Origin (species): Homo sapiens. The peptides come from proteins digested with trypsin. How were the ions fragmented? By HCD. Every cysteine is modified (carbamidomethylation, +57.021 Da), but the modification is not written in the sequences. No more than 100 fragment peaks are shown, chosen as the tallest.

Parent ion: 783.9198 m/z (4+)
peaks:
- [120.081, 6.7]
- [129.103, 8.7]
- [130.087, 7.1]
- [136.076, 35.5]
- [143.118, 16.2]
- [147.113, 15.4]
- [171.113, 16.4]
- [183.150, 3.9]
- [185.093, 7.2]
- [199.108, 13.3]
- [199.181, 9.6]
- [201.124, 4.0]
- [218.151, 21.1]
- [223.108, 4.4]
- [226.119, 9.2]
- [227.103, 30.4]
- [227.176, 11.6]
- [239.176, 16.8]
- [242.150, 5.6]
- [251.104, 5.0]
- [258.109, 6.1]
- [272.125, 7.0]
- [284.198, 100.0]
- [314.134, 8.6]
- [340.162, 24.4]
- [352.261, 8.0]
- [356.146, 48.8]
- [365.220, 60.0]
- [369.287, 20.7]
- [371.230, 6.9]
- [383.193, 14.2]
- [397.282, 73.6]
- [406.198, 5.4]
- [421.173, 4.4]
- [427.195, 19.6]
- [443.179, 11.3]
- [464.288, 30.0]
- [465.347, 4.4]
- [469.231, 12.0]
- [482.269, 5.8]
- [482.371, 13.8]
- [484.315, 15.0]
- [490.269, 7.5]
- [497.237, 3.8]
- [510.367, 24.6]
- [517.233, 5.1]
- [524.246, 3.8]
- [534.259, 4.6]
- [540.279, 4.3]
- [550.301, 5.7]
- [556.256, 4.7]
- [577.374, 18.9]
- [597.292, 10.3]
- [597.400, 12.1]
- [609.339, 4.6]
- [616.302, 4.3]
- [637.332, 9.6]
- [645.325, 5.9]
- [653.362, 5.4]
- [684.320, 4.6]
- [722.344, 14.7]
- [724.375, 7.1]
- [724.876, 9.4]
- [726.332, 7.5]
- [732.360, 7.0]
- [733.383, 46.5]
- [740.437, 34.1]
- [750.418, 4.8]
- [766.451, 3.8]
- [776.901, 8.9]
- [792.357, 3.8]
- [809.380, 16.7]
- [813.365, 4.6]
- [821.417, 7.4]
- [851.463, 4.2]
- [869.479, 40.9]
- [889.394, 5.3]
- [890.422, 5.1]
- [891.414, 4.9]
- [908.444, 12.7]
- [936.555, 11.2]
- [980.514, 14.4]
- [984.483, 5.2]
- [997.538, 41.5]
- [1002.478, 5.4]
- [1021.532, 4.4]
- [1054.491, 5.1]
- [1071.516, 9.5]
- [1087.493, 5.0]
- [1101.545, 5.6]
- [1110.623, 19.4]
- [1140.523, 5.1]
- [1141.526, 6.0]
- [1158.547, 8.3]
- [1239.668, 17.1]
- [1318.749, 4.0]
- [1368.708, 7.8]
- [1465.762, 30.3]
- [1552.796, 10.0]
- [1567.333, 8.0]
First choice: GLILISPQNPLGDVYSPEELQEYLVFAK
Certainty: confident
Modified residues: none
Chemical formula: C146H226N32O44
Mass error: +2.2 ppm
Backbone bonds with an ion: 20 of 27
Taxon: Homo sapiens
Measured neutral mass: 3131.650 Da
Order taken from the database: G1-L2, P7-N9, P10-D13, V14-Y15
Matched peaks:
284.198,b3
397.282,b4
365.220,y3
356.146,internal-PEE
733.383,y12^2
997.538,y8
869.479,y7
136.076,Imm-Y
740.437,y6
227.103,internal-PE
1465.762,y12
464.288,y4
510.367,b5
340.162,internal-PQN
218.151,y2
369.287,a4
427.195,internal-SPQN
1110.623,y9
577.374,y5
1239.668,y10
171.113,b2
143.118,a2
147.113,y1
980.514,y8-17
383.193,internal-PLGD
482.371,a5
199.108,internal-PE-28
597.400,b6
469.231,internal-PEEL
227.176,internal-LI
443.179,internal-SPEE
936.555,b9
597.292,internal-PEELQ
1552.796,y13
199.181,internal-LI-28
724.876,y12-17^2
226.119,internal-PQ
776.901,y13^2
129.103,y1-18
314.134,internal-SPE
1368.708,y11
490.269,y8-18^2
726.332,internal-PEELQE
185.093,internal-SP
724.375,y12-18^2
130.087,y1-17
272.125,internal-GDV
120.081,Imm-F
258.109,internal-QE
645.325,internal-PLGDVY
550.301,internal-PQNPL
242.150,internal-LQ
406.198,internal-EYL
251.104,internal-YS
534.259,internal-LQEY
223.108,internal-YS-28
421.173,internal-QEY
851.463,y7-18
1318.749,b13
201.124,y2-17